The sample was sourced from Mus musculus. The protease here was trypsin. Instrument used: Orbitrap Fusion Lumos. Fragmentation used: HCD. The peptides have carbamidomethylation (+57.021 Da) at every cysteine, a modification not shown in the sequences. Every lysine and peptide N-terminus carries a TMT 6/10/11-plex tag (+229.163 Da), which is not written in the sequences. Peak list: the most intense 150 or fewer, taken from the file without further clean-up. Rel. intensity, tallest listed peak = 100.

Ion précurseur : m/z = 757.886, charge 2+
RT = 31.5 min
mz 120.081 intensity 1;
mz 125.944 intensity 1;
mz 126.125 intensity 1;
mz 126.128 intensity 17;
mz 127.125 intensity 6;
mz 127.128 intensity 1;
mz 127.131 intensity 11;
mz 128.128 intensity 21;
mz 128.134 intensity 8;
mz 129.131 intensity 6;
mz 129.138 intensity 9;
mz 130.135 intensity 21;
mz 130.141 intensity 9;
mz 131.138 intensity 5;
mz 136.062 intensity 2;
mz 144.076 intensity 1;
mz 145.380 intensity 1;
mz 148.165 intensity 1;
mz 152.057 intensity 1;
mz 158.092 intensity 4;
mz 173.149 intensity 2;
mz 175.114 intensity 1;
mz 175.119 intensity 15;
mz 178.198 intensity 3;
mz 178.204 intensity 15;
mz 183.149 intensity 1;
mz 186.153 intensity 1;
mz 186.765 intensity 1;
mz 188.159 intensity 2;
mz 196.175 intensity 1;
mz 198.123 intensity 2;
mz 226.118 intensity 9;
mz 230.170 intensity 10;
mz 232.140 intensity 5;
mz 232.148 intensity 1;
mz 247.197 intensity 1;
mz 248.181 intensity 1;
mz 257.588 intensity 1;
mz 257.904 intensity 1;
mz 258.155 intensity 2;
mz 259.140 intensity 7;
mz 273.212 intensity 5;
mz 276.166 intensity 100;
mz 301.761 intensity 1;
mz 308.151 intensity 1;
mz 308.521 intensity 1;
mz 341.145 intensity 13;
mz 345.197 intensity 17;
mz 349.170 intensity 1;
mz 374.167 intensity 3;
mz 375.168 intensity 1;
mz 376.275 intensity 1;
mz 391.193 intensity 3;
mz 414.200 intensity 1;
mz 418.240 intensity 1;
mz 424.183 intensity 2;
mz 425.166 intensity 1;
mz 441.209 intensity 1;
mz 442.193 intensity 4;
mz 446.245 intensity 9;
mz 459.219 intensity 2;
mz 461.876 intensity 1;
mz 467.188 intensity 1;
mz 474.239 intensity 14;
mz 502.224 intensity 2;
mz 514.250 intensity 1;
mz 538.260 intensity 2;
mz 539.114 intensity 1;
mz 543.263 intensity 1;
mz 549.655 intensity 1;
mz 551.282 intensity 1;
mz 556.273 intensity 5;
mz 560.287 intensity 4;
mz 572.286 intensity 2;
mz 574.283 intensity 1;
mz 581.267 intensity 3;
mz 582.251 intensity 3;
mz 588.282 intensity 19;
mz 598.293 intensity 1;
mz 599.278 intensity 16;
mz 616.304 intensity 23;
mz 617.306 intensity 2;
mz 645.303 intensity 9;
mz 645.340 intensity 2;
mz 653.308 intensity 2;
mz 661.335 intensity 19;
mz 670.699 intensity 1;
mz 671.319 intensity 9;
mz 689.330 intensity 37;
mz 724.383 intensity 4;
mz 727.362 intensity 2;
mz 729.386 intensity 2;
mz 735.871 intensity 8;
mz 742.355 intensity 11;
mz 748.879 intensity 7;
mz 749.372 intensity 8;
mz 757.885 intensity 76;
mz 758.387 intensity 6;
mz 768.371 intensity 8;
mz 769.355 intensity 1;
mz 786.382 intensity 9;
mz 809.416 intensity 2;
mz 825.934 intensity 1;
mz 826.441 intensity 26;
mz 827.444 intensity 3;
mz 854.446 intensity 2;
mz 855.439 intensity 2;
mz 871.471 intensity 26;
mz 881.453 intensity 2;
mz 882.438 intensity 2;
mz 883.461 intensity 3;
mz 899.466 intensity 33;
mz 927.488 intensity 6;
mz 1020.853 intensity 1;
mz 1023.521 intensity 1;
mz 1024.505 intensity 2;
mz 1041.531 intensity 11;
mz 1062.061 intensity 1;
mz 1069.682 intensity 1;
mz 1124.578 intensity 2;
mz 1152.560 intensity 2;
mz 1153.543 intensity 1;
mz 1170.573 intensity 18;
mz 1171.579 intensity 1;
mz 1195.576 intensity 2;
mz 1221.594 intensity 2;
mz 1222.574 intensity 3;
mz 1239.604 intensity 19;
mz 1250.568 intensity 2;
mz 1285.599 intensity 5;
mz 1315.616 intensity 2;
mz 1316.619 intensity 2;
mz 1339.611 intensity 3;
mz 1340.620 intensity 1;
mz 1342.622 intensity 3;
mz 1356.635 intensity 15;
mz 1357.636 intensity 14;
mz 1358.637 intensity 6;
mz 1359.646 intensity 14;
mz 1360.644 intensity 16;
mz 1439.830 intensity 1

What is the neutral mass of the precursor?
It comes to 1513.757 Da, via (m/z − 1.00728) × 2.

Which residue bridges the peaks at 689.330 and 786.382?
Peak-to-peak difference 97.052; matches proline (P), residue mass 97.053.

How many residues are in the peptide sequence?
Residues: 11.

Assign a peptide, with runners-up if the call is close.
DENTPIPQDTR
ID confidence: high, 99%

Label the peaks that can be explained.
y1 (175.119), y2 (276.166), y3 (391.193), y5 (616.304), y6 (729.386), y7 (826.441), y8 (927.488), y9 (1041.531), y10 (1170.573), b1 (345.197), b2 (474.239), b3 (588.282), b4 (689.330), b5 (786.382), b6 (899.466), b8 (1124.578), b9 (1239.604), y1-NH3 (158.092), y2-H2O (258.155), y2-NH3 (259.140), y3-NH3 (374.167), y4-NH3 (502.224), y5-H2O (598.293), y5-NH3 (599.278), y7-NH3 (809.416), y9-H2O (1023.521), y9-NH3 (1024.505), y10-H2O (1152.560), y10-NH3 (1153.543), b4-H2O (671.319), b5-H2O (768.371), b5-NH3 (769.355), b6-H2O (881.453), b6-NH3 (882.438), b9-H2O (1221.594), b9-NH3 (1222.574), a2 (446.245), a3 (560.287), a4 (661.335), a5 (758.387), a6 (871.471), p-H2O²⁺ (748.879), p-NH3²⁺ (749.372), p²⁺ (757.885), int. PQ-CO (198.123), int. PQ (226.118), int. PQD (341.145), int. ENTP (442.193), int. PIPQD (551.282), whole tag (230.170), reporter ion (126.125), reporter ion (126.128), reporter ion (127.125), reporter ion (127.128), reporter ion (127.131), reporter ion (128.128), reporter ion (128.134), reporter ion (129.131), reporter ion (129.138), reporter ion (130.135), reporter ion (130.141), reporter ion (131.138), y3-NH3+i (375.168), y5+i (617.306), y7+i (827.444), y10+i (1171.579)

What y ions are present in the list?
y1, y2, y3, y5, y6, y7, y8, y9 and y10.

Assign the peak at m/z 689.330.
At m/z 689.330: b4, corresponding to the first 4 residues (DENT), charge 1+.

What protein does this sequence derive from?
DIS3-like exonuclease 2 (Dis3l2, Q8CI75), residues 210 to 220.